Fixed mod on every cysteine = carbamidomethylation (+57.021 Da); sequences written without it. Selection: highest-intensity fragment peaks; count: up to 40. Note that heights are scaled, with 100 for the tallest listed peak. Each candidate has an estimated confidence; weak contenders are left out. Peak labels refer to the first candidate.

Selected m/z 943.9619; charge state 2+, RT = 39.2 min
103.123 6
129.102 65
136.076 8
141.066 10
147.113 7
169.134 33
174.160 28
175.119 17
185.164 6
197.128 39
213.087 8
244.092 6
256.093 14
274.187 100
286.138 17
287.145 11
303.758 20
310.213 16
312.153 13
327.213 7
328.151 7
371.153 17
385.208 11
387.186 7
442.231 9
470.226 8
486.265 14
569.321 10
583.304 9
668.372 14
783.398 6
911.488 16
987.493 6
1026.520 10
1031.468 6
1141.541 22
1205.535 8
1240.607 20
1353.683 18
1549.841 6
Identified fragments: 141.066 [b2-H2O], 175.119 [y1], 256.093 [b3-H2O], 274.187 [y2], 310.213 [int(PVL)], 312.153 [int(DPV)], 371.153 [b4], 442.231 [a5], 470.226 [b5], 486.265 [y4], 583.304 [b6], 668.372 [y6-CH4SO], 783.398 [y7-CH4SO], 911.488 [y8-CH4SO], 1026.520 [y9-CH4SO], 1141.541 [y10-CH4SO], 1205.535 [y10], 1240.607 [y11-CH4SO]
Possible peptides:
  GTDPVLVDDKDVM(+15.99)PDVR (90%)
Modified residues: oxidation on M13 | Error: +0.1 ppm | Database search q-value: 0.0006 | Protein: Glucose-6-phosphate isomerase (Pgi, P52029) | Protein's organism: Drosophila melanogaster | Order not shown by the fragments: G1-P4, D8-M13, P14-D15

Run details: Origin (species): Drosophila melanogaster. Recorded for this sample: extract: affinity pull-down. Proteins were subjected to digestion with trypsin. Acquisition: HCD on Q Exactive.